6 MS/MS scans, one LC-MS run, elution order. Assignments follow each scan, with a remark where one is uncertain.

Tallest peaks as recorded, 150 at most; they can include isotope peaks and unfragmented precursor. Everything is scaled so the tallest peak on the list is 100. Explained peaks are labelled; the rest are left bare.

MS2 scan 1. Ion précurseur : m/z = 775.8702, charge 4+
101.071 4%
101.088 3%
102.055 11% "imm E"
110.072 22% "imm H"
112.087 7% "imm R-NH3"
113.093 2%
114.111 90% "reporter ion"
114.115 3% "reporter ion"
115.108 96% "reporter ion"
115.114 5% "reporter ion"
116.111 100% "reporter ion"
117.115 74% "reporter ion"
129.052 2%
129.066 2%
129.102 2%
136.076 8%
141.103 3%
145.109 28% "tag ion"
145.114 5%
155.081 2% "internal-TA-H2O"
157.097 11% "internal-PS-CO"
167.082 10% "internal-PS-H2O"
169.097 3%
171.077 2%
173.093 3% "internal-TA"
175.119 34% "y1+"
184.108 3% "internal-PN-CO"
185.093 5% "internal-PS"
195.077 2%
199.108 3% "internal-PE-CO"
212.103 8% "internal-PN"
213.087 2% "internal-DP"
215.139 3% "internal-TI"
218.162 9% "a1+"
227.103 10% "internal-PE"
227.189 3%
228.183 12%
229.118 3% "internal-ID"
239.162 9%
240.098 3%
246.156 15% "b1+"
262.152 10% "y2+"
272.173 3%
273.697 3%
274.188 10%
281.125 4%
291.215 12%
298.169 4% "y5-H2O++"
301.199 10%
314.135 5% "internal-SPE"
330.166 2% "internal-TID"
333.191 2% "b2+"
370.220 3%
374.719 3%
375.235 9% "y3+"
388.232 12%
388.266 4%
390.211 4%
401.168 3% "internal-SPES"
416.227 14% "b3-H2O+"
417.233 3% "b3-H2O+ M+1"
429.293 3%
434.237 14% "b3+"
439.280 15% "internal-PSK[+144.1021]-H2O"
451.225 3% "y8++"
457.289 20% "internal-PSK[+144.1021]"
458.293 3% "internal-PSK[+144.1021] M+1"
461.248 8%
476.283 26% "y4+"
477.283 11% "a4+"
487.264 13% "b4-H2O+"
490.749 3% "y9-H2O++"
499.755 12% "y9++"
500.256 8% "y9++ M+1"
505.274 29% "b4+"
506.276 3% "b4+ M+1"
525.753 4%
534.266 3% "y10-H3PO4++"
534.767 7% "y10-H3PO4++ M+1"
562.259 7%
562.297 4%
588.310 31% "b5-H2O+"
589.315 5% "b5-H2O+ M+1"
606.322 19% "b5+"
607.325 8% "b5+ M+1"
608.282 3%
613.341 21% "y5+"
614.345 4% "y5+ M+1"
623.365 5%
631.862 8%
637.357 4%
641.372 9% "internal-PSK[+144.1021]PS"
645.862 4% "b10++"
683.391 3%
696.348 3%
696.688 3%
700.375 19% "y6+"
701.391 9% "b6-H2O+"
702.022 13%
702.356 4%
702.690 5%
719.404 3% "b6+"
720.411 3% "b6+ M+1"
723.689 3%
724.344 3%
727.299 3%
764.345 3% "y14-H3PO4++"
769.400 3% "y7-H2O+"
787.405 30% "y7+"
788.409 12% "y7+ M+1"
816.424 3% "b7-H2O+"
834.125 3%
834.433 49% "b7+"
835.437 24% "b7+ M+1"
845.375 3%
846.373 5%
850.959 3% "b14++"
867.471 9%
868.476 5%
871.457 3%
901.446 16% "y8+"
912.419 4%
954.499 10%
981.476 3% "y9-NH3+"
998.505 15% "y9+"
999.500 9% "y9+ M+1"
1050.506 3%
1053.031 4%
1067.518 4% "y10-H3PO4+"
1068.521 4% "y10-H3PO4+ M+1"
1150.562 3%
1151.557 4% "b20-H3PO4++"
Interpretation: [+144.1021]-TSTATIDPSK[+144.1021]PSPESM[+15.9949]S[+79.9663]PNSSHTLSR picked at isotope +1
Posterior probability: 0.98
Modified residues: an iTRAQ 4-plex tag on the N-terminus, an iTRAQ 4-plex tag on K10, oxidation on M16 and phosphorylation on S17
Monoisotopic mass: 3098.4471 Da
Share of listed intensity explained: 80%

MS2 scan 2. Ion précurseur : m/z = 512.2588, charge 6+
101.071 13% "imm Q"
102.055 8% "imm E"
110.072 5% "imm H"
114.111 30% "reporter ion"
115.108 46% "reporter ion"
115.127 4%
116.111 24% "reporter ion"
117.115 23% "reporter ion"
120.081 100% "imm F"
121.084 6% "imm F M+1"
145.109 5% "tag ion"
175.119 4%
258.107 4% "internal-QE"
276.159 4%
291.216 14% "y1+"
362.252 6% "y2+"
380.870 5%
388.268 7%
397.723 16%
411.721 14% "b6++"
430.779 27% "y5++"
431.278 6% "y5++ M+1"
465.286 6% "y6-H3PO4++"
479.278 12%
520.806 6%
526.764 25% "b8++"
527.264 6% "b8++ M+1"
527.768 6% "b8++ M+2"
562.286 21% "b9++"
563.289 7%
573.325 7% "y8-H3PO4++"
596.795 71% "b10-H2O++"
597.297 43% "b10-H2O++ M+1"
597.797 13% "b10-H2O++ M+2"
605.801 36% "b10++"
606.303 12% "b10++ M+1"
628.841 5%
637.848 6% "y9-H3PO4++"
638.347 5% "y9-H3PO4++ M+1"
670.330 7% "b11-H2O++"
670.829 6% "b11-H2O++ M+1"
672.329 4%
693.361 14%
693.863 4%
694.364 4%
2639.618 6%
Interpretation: [+144.1021]-ASREPHTEASFPLQESES[+79.9663]PK[+144.1021]EAK[+144.1021] picked at isotope +1
Posterior probability: 0.80
Competing matches: anything else (confidence 0.20)

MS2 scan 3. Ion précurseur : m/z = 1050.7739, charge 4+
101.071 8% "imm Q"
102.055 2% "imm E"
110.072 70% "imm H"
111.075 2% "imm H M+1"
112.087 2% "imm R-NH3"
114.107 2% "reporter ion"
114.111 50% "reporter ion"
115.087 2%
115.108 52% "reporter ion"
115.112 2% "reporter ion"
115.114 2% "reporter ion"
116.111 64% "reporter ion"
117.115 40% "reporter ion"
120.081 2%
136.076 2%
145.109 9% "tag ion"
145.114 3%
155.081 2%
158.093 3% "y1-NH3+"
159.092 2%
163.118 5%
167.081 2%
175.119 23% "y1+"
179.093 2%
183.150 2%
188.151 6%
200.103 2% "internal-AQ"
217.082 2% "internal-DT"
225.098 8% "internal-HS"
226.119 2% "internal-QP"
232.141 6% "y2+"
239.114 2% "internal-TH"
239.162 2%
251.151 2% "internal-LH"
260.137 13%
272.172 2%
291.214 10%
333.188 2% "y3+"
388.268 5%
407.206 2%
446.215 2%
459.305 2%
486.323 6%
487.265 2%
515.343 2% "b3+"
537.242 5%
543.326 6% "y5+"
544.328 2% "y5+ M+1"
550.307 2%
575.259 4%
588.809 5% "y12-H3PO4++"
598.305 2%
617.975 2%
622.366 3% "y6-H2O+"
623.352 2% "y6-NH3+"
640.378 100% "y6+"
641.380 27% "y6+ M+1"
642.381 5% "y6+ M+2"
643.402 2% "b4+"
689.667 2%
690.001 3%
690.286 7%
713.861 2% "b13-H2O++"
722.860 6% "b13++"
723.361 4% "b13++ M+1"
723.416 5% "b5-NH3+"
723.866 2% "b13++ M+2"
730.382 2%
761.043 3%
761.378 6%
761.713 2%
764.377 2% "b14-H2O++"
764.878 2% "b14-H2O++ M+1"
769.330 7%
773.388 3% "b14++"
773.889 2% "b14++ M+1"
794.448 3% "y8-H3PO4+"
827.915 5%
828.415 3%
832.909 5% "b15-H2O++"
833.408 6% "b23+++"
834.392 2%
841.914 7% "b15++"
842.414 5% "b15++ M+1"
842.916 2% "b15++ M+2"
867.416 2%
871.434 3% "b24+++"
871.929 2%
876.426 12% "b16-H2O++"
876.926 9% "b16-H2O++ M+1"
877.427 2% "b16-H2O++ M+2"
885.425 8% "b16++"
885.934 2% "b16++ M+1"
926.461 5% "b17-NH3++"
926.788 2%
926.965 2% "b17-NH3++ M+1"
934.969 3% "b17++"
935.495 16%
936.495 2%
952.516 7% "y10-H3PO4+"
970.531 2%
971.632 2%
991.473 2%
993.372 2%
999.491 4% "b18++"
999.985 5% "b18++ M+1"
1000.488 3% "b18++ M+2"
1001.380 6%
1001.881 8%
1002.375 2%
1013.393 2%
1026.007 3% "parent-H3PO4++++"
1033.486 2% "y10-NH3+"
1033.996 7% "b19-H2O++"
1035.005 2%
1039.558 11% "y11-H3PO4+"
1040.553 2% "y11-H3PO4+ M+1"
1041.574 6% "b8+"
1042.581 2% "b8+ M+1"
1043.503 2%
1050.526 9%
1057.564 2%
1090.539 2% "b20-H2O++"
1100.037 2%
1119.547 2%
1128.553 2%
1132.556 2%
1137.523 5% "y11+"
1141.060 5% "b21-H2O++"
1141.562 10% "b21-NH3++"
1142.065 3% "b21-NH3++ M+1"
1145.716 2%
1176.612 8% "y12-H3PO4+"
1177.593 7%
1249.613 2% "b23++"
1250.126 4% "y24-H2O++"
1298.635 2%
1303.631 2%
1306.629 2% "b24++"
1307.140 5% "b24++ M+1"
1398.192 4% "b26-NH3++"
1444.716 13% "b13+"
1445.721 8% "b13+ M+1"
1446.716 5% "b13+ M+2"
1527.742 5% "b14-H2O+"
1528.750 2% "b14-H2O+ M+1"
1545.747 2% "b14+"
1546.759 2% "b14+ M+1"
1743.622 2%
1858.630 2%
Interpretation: [+144.1021]-LTRQPTAEGSGSDTHSVESLTAQNLSLHSGTAT[+79.9663]PPLTGR picked at isotope +1
Posterior probability: 0.98
Modified residues: an iTRAQ 4-plex tag on the N-terminus and phosphorylation on T33
Monoisotopic mass: 4198.0414 Da
Share of listed intensity explained: 77%

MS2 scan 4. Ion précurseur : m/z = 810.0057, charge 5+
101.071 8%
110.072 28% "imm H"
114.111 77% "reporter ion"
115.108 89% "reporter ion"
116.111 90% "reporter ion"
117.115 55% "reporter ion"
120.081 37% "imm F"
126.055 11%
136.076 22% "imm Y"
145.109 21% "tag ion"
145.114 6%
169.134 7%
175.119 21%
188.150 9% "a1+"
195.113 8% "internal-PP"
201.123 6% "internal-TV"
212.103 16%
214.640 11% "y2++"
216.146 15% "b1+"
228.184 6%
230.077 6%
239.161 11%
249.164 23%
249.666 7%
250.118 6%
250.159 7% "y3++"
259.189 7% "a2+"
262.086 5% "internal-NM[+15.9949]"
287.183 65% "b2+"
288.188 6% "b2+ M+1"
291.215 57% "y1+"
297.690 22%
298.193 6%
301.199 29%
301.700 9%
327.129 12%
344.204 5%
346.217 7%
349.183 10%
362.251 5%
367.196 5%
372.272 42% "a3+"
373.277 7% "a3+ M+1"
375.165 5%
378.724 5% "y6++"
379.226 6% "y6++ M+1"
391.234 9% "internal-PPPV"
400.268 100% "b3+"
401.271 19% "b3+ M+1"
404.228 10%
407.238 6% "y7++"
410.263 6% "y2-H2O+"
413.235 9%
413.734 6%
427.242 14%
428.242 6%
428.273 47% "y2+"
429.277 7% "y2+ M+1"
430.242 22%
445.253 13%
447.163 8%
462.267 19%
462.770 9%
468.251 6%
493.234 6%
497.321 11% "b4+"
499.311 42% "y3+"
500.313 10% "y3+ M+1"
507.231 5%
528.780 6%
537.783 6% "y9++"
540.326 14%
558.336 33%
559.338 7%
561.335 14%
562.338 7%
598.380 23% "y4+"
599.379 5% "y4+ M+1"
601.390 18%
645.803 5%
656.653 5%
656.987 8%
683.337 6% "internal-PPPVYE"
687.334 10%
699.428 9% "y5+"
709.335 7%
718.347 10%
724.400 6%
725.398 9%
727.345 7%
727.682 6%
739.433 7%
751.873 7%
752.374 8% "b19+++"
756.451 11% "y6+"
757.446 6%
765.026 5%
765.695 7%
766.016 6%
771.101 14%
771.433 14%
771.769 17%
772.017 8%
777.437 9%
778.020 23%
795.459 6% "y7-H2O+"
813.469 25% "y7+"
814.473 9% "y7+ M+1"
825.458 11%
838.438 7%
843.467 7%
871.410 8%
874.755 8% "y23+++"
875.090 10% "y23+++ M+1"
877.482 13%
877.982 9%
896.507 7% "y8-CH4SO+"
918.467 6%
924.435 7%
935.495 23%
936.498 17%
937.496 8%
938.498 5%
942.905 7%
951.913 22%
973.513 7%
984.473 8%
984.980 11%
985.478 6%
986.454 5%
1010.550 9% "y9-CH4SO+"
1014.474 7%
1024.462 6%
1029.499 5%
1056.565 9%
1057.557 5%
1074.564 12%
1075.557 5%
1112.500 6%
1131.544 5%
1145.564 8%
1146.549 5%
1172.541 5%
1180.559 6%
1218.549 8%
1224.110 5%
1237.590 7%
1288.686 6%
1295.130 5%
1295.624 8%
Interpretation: [+144.1021]-AAIPPPVYEEPDRPRS[+79.9663]PTGPSNSFLANM[+15.9949]GGTVAHK[+144.1021] picked at isotope +1
Posterior probability: 0.55
Competing matches: [+144.1021]-AAIPPPVYEEPDRPRSPTGPSNS[+79.9663]FLANM[+15.9949]GGTVAHK[+144.1021] picked at isotope +1 (confidence 0.15); [+144.1021]-AAIPPPVYEEPDRPRSPTGPS[+79.9663]NSFLANM[+15.9949]GGTVAHK[+144.1021] picked at isotope +1 (confidence 0.10); [+144.1021]-AAIPPPVYEEPDRPRSPT[+79.9663]GPSNSFLANM[+15.9949]GGTVAHK[+144.1021] picked at isotope +1 (confidence 0.10); anything else (confidence 0.10)
Too few site-determining ions to place the modification firmly.

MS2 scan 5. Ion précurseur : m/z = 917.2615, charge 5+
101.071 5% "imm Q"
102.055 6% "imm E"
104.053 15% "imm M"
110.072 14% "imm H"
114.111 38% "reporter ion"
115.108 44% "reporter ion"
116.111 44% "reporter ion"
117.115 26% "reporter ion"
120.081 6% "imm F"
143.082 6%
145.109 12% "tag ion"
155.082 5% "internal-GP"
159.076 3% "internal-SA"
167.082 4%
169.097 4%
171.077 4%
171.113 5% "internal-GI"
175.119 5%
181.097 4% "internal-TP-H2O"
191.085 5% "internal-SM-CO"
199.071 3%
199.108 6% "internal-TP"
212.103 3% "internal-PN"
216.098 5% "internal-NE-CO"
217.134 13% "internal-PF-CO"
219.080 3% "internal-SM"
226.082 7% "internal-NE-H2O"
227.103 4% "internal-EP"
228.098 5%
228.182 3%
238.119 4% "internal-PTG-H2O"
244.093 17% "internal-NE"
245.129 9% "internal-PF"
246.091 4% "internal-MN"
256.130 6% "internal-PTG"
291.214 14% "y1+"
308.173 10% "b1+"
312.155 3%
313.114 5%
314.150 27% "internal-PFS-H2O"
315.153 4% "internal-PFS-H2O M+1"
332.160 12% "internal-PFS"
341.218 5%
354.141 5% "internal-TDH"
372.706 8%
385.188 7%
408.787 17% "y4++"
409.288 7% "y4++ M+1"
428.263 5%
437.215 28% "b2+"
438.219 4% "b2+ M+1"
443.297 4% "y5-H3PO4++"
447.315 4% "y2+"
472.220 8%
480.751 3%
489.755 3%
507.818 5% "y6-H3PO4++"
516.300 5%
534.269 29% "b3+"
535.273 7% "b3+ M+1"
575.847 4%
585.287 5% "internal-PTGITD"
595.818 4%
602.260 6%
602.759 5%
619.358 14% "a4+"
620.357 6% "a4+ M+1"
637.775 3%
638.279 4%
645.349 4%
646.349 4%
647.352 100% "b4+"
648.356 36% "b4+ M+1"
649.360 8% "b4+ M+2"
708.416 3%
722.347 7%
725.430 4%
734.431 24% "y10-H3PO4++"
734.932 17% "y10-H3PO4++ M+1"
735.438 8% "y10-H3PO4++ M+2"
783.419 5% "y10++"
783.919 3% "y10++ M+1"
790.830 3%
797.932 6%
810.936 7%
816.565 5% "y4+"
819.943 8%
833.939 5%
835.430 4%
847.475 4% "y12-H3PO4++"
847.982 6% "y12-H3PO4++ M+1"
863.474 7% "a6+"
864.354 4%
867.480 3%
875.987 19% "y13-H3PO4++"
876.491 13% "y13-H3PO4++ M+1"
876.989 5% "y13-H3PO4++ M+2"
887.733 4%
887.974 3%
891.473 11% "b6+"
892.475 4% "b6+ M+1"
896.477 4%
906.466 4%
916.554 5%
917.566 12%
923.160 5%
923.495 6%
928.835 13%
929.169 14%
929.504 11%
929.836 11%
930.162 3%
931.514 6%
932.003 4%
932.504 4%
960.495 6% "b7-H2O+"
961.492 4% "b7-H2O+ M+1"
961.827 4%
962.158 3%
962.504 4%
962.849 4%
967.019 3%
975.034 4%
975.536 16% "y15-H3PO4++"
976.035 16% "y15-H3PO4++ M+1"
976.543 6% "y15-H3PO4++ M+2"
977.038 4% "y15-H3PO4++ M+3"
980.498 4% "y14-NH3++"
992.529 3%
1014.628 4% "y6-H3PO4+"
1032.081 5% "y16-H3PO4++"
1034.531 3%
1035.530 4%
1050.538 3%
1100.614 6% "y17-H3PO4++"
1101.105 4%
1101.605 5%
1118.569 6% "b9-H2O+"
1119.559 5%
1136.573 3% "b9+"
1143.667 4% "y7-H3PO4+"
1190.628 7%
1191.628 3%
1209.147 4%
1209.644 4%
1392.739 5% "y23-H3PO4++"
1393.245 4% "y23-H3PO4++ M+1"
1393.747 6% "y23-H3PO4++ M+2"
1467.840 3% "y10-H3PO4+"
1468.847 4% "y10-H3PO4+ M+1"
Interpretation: [+144.1021]-YEPIPFSASMNESTPTGITDHIAQGPEPNLEES[+79.9663]PK[+144.1021]RK[+144.1021] picked at isotope +2
Posterior probability: 0.90
Competing matches: [+144.1021]-YEPIPFSASMN[+0.9840]ESTPTGITDHIAQGPEPNLEES[+79.9663]PK[+144.1021]RK[+144.1021] picked at isotope +1 (confidence 0.10)
The 1 Da shift has two readings: isotope or deamidation.
Modified residues: an iTRAQ 4-plex tag on the N-terminus, phosphorylation on S33, an iTRAQ 4-plex tag on K35 and an iTRAQ 4-plex tag on K37
Monoisotopic mass: 4579.2307 Da
Share of listed intensity explained: 72%

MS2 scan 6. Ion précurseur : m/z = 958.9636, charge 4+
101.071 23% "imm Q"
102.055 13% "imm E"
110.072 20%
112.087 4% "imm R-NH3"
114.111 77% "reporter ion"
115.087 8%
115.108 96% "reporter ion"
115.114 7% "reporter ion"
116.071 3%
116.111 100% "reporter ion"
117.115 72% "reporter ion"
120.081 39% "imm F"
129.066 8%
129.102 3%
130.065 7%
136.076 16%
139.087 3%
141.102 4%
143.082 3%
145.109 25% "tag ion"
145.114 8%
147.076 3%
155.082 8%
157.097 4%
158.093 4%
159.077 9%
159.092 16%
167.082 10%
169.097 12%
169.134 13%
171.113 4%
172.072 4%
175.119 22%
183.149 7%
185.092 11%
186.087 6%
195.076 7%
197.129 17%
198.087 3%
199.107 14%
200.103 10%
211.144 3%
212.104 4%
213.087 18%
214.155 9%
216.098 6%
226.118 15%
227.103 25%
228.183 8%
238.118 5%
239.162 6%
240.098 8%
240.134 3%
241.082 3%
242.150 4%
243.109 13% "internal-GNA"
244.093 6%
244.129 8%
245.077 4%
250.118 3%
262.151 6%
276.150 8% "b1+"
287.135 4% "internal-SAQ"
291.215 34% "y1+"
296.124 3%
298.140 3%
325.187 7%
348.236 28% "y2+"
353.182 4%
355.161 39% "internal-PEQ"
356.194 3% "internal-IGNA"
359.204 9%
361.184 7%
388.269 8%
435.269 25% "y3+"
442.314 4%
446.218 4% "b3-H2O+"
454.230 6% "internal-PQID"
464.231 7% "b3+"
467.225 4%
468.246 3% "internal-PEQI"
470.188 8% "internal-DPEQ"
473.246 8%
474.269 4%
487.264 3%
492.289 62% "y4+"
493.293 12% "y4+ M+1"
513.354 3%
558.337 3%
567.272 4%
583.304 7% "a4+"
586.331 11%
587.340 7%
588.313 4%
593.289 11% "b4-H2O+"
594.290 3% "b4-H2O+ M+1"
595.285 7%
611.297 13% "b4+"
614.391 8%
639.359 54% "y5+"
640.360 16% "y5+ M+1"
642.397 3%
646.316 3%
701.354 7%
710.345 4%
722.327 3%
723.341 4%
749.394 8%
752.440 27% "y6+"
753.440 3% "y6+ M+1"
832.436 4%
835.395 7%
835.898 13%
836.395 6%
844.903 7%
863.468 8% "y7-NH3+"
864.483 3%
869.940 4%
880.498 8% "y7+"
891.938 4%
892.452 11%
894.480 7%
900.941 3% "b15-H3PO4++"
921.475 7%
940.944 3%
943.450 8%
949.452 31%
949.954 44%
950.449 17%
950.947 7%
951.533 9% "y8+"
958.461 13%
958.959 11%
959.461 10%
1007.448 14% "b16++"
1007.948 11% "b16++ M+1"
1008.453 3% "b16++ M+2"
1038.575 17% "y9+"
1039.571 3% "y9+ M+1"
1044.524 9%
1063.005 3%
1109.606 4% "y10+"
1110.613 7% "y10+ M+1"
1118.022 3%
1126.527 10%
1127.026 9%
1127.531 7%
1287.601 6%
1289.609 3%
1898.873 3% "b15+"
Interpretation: [+144.1021]-MSTFS[+79.9663]SQEGPRQPQIDPEQIGNAASAQLFGSGK[+144.1021] picked at isotope +1
Posterior probability: 0.45
Competing matches: [+144.1021]-MSTFSS[+79.9663]QEGPRQPQIDPEQIGNAASAQLFGSGK[+144.1021] picked at isotope +1 (confidence 0.35); [+144.1021]-MSTFS[+79.9663]SQEGPRQPQIDPEQIGN[+0.9840]AASAQLFGSGK[+144.1021] (confidence 0.05); anything else (confidence 0.15)

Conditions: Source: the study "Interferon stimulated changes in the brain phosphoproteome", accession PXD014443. The sample was prepared from Mus musculus. The study asks how type I interferon (IFN-α) changes protein phosphorylation in the brain. Primary mouse microglia and astrocytes were treated with IFN-α for 0, 5, 15 and 30 min, and cerebella of transgenic GIFN39 mice with brain-targeted IFN-α production were compared with wild-type mice. Conditions were multiplexed with isobaric labels, and peptides were split into phospho-enriched and non-phosphorylated populations with HILIC fractionation. Recorded for this sample: material: primary astrocytes; extract: singly phosphorylated peptides; fraction: 2. The peptides come from proteins digested with trypsin. Measured on Q Exactive.